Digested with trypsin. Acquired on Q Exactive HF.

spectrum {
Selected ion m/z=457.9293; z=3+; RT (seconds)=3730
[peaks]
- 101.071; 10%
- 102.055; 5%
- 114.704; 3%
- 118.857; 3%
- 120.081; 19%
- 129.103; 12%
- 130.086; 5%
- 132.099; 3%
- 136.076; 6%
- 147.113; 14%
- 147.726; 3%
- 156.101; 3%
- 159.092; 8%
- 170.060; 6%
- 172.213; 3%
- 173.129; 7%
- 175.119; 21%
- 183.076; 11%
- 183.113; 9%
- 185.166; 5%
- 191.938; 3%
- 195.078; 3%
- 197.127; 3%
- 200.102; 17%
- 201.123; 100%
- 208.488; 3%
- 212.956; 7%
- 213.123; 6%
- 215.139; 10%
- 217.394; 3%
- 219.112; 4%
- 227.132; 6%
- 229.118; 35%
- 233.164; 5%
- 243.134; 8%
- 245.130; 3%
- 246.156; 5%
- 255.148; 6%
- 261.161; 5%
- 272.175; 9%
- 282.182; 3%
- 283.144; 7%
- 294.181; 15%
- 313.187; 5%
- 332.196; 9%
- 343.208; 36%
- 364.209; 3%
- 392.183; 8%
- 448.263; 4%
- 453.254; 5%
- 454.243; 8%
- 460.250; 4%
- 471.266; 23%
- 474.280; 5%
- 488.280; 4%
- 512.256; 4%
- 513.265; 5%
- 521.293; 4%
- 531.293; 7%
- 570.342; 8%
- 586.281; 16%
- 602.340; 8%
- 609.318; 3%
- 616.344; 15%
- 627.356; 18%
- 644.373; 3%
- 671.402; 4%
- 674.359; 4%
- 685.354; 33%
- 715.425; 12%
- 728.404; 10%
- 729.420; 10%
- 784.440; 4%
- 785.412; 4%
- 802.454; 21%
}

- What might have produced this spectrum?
  1. AQLFALTGVQPAR [99%]

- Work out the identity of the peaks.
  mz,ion
101.071,imm Q
120.081,imm F
175.119,y_1
183.076,b_2-NH3
200.102,b_2
246.156,y_2
313.187,b_3
332.196,internal LFA
343.208,y_3
453.254,y_4-H2O
454.243,y_4-NH3
460.250,b_4
471.266,y_4
521.293,y_10-H2O 2+
531.293,b_5
570.342,y_5
627.356,y_6
644.373,b_6
728.404,y_7
784.440,b_8-H2O
785.412,b_8-NH3
Probable co-eluting peptide: ISLQWLR (2+), giving b_2 201.123, y_3 474.280, y_4 602.340, y_5 715.425, y_6 802.454